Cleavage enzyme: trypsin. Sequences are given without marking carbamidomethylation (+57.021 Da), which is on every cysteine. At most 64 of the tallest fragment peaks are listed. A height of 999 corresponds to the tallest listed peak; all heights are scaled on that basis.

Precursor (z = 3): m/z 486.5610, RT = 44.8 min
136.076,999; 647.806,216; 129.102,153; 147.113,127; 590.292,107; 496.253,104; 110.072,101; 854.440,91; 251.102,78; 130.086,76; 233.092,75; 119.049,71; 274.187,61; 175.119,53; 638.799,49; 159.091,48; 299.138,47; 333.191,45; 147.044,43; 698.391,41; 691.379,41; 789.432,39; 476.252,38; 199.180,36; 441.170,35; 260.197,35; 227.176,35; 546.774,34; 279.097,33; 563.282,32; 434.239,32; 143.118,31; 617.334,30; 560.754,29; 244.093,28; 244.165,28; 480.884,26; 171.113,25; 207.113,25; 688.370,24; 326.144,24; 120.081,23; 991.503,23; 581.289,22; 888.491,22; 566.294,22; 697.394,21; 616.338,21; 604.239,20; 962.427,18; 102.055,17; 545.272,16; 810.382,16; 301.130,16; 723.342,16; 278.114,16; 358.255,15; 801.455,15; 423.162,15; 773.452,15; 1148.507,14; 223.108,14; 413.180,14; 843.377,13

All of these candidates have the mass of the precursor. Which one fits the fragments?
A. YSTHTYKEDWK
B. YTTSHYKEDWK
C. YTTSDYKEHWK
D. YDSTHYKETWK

YDSTHYKETWK, labeled D. b and y ion matches: 4 for A, 3 for B, 3 for C and 13 for D.

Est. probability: 0.99
Interpreted peaks: 102.055 = immonium E, 110.072 = immonium H, 129.102 = y1-H2O, 130.086 = y1-NH3, 136.076 = immonium Y, 147.113 = y1, 159.091 = immonium W, 251.102 = a2, 279.097 = b2, 301.130 = internal-HY, 326.144 = internal-STH, 333.191 = y2, 434.239 = y3, 441.170 = internal-DSTH, 480.884 = precursor-NH3^3, 496.253 = y7^2, 545.272 = y4-H2O, 546.774 = y8^2, 563.282 = y4, 581.289 = y9-H2O^2, 590.292 = y9^2, 604.239 = b5, 638.799 = y10-H2O^2, 647.806 = y10^2, 691.379 = y5, 854.440 = y6, 991.503 = y7